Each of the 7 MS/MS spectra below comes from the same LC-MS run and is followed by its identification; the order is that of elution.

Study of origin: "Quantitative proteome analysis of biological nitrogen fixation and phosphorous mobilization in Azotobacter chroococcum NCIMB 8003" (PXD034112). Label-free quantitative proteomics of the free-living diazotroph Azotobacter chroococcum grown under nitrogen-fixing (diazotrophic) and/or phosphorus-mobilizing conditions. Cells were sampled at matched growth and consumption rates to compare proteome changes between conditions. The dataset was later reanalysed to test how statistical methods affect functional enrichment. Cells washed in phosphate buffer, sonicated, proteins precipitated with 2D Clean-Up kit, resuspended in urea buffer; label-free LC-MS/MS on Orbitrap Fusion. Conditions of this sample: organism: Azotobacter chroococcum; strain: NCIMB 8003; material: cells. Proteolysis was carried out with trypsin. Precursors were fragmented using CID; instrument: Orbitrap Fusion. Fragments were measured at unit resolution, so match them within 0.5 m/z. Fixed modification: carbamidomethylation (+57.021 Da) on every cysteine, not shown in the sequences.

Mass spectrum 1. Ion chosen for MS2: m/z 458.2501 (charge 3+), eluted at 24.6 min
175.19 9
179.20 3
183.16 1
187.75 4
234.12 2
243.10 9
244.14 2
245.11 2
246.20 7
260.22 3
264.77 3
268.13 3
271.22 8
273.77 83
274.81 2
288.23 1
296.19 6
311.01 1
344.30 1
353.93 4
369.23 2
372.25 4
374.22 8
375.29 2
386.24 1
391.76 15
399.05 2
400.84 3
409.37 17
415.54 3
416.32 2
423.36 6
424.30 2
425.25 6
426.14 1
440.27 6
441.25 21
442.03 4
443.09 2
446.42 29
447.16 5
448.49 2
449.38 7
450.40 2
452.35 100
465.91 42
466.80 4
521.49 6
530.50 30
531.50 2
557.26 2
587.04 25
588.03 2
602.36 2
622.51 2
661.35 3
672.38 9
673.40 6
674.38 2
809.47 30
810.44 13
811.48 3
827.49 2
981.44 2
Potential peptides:
1) EALELRDGDKAR (prob. 99%)
Chemical formula: C56H97N19O21
Annotation: 175.19 is y1+, 187.75 is y3++, 246.20 is y2+, 296.19 is b3-H2O+, 374.22 is y3+, 375.29 is y3+ 13C, 391.76 is y10+++, 409.37 is y7++, 425.25 is b4-H2O+, 426.14 is b4-H2O+ 13C, 452.35 is p-H2O+++, 465.91 is y8++, 530.50 is y9++, 587.04 is y10++, 661.35 is y6+, 809.47 is b7-H2O+, 810.44 is b7-H2O+ 13C, 827.49 is b7+

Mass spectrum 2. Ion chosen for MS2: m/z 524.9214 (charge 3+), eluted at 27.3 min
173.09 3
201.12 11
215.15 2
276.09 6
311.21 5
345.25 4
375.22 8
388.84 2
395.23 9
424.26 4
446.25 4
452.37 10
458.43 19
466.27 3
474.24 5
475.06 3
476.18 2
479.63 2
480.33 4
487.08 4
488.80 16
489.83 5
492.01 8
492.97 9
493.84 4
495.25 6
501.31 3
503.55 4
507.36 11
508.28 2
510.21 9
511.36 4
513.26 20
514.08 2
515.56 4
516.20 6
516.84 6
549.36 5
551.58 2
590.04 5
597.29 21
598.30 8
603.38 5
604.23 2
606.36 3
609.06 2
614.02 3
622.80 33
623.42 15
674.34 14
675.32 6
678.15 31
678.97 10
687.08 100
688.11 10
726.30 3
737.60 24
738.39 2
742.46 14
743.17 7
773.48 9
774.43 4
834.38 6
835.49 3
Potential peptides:
1) VTQFKNEESDGYR (prob. 99%)
Chemical formula: C67H101N19O25
Annotation: 173.09 is a2+, 201.12 is b2+, 311.21 is b3-H2O+, 395.23 is y3+, 424.26 is b7++, 458.43 is y11+++ or b4-H2O+, 488.80 is b8++, 492.01 is y12+++, 510.21 is y4+, 511.36 is y4+ 13C, 549.36 is y9++, 597.29 is y5+, 598.30 is y5+ 13C, 622.80 is y10++, 687.08 is y11++, 726.30 is y6+, 737.60 is y12++

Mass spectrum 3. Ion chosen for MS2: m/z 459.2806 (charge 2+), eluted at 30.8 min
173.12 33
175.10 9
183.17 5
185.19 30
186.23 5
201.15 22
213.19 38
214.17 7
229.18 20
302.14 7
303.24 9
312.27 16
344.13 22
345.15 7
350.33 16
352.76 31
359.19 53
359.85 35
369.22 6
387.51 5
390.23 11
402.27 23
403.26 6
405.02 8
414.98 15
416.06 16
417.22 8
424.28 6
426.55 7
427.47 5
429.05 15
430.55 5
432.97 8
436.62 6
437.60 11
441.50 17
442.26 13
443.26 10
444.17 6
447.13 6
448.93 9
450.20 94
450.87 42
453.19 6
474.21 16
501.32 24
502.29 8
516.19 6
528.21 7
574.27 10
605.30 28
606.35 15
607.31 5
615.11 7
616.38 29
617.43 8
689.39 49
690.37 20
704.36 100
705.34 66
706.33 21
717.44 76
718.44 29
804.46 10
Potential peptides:
1) SLTDVVKR (prob. 99%)
Chemical formula: C39H72N12O13
Annotation: 173.12 is a2+, 175.10 is y1+, 183.17 is b2-H2O+, 201.15 is b2+, 302.14 is b3+, 303.24 is y2+, 359.19 is y6++, 402.27 is y3+, 403.26 is y3+ 13C, 450.20 is p-H2O++, 501.32 is y4+, 502.29 is y4+ 13C, 516.19 is b5+, 616.38 is y5+, 617.43 is y5+ 13C, 717.44 is y6+, 718.44 is y6+ 13C

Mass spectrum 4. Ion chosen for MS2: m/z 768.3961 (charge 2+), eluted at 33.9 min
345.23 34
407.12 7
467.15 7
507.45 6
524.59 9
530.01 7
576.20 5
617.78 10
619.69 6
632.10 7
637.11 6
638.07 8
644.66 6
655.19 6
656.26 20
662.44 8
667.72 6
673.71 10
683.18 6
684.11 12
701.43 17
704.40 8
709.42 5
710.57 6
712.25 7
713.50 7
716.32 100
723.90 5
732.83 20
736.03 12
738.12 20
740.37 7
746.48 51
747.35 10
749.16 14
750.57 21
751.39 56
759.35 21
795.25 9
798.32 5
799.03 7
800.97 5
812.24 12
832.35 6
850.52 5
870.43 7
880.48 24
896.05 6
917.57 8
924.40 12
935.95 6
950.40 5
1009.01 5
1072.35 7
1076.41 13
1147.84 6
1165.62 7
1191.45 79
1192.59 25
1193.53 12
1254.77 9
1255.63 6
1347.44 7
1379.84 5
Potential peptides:
1) TYMAQERPVDAVR (prob. 98%)
Chemical formula: C65H106N20O21S
Annotation: 345.23 is y3+, 467.15 is b4+, 656.26 is y6+, 759.35 is p-H2O++, 795.25 is y7-NH3+, 812.24 is y7+, 880.48 is b7+, 924.40 is y8-NH3+, 1076.41 is b9+, 1191.45 is b10+, 1192.59 is b10+ 13C

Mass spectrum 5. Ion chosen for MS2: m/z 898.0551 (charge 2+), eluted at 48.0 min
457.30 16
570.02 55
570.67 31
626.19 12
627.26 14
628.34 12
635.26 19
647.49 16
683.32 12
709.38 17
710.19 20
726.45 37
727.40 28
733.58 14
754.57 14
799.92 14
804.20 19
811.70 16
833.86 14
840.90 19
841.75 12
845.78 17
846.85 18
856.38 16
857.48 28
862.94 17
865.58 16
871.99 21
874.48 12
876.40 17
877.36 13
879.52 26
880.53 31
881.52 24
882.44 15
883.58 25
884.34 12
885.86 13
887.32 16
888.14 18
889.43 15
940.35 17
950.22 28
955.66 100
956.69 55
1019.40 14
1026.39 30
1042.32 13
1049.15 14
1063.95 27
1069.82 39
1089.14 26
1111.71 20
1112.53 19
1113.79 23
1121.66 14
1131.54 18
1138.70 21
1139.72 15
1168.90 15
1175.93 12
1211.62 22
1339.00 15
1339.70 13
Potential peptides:
1) AKQADIVITTALIPGRK (prob. 99%)
Chemical formula: C80H143N23O23
Annotation: 457.30 is y4+, 570.67 is y5+, 627.26 is b6+, 709.38 is b7-NH3+, 726.45 is b7+, 754.57 is y7+, 889.43 is p-H2O++, 956.69 is y9+, 1069.82 is y10+, 1168.90 is y11+, 1339.00 is b13+

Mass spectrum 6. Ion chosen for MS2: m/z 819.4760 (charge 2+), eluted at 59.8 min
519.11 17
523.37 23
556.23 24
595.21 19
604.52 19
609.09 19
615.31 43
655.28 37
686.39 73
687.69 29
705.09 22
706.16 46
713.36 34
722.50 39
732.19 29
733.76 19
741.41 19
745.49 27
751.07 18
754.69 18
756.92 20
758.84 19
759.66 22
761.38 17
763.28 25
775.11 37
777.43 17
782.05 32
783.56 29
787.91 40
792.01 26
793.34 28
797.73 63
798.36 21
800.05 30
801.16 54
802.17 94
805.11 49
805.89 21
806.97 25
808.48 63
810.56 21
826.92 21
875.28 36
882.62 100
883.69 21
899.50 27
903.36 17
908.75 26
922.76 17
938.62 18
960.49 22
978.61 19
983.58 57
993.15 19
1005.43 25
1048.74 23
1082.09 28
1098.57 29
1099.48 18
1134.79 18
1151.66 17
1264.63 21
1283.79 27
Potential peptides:
1) LLGAGQDTPVAGAILNK (prob. 99%)
Chemical formula: C72H124N20O23
Annotation: 615.31 is y6+, 655.28 is b7+, 686.39 is y7+, 810.56 is p-H2O++, 882.62 is y9+, 883.69 is y9+ 13C, 983.58 is y10+, 1005.43 is b11-H2O+, 1098.57 is y11+, 1099.48 is y11+ 13C, 1151.66 is b13+, 1264.63 is b14+, 1283.79 is y13+

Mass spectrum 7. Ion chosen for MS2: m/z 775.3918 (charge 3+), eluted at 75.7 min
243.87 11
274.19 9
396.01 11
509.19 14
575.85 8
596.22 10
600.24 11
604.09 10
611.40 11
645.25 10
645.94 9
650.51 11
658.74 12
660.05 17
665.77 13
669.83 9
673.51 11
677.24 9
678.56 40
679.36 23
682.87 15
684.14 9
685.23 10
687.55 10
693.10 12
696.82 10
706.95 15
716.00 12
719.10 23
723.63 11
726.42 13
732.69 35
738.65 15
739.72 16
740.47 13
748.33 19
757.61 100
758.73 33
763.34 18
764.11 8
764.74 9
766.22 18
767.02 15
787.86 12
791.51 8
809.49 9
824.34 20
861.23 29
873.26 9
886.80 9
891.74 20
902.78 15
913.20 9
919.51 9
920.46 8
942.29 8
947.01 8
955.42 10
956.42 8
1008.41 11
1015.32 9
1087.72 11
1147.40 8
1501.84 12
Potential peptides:
1) DDPDYAALFLGNQILGGGGFGAR (prob. 90%)
Chemical formula: C104H154N28O33
Annotation: 677.24 is b6+, 678.56 is y8+, 732.69 is y15++, 748.33 is b7+, 791.51 is y9+, 824.34 is y17++ or b15++, 861.23 is b8+, 1008.41 is b9+